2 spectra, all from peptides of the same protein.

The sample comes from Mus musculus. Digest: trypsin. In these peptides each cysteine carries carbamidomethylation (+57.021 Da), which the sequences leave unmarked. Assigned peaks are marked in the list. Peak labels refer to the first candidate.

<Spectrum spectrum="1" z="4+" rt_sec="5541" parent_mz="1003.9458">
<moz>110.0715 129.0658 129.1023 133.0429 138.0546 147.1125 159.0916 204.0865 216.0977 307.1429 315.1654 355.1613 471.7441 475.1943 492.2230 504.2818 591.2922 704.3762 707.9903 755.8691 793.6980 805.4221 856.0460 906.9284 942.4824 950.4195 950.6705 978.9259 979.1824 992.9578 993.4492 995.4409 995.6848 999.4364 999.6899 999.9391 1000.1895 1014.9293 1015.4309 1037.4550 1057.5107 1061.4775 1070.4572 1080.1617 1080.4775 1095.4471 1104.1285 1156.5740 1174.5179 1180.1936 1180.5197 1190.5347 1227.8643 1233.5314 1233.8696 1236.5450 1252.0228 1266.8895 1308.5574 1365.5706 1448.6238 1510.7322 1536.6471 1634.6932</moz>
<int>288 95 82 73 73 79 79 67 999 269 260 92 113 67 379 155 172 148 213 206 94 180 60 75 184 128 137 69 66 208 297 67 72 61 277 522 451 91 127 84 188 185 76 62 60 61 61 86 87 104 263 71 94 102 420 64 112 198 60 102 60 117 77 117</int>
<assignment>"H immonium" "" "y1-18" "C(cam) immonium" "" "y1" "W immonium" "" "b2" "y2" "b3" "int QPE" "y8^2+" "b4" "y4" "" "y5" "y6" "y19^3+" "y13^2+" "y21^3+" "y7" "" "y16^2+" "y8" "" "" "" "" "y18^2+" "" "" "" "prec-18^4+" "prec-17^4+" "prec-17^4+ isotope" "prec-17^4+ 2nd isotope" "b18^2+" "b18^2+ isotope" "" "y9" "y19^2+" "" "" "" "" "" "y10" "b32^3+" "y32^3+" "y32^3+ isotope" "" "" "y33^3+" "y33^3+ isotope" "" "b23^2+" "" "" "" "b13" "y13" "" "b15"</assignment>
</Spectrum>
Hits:
  TNVCGMIQGTRDDADWAHGDSSQPEQVDHTLVGQCK (prob. 99%)

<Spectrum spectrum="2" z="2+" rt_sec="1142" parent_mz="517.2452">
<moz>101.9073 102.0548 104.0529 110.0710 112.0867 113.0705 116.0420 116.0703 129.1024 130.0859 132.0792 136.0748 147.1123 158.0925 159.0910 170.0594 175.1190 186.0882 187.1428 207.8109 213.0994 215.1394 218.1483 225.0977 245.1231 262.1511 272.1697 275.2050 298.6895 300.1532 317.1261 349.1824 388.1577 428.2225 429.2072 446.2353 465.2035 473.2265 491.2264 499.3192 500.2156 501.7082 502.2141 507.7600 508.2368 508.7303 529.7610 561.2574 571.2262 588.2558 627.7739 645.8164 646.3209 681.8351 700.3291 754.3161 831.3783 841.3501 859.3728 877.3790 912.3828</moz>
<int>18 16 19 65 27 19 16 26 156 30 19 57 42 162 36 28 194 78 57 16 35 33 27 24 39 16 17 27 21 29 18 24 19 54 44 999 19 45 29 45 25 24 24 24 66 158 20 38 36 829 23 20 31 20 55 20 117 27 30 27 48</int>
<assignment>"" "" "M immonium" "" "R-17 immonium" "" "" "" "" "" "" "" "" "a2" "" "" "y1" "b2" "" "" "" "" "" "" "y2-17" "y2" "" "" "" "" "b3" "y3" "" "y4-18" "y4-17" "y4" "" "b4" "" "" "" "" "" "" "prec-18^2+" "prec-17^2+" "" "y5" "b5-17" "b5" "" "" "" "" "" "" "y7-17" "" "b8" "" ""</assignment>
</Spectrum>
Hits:
  NAMRDPSSR (prob. 99%)

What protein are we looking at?
Meprin A subunit alpha (Mep1a, P28825).

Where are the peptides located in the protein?
NAMRDPSSR (65-73), TNVCGMIQGTRDDADWAHGDSSQPEQVDHTLVGQCK (273-308).

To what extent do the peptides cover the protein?
45/747 residues (6%).